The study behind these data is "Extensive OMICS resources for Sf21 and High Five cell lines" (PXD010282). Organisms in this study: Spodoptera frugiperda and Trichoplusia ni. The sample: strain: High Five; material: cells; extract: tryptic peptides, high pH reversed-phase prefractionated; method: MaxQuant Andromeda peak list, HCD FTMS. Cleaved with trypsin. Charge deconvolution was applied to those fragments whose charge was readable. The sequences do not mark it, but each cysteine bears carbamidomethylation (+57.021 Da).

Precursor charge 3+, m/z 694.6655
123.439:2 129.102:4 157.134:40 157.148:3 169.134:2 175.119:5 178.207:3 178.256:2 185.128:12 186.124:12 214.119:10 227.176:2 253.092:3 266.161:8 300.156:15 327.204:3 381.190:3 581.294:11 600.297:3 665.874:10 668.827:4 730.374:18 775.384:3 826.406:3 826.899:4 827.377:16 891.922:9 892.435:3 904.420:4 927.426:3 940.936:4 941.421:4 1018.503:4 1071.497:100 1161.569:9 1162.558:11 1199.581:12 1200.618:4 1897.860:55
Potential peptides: {"AIDMSIDHKPEDSPELER": "90%"}
Mods: none
Molecular formula: C87H140N24O33S
Monoisotopic mass: 2080.9735 Da
Mass error: +0.5 ppm
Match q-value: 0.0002
Protein's organism: Trichoplusia ni
Precursor neutral mass: 2080.975 Da
Residues the ladder does not order: A1-I2, S5-D7, P10-D12, S13-E17
Explained peaks: 157.134 [a2] | 175.119 [y1] | 185.128 [b2] | 253.092 [internal DH] | 266.161 [internal HK] | 300.156 [b3] | 381.190 [internal DHK] | 600.297 [y10 2+] | 668.827 [y11 2+] | 730.374 [y6] | 826.406 [y14 2+] | 891.922 [y15 2+] | 1071.497 [y9] | 1199.581 [y10] | 1897.860 [y16]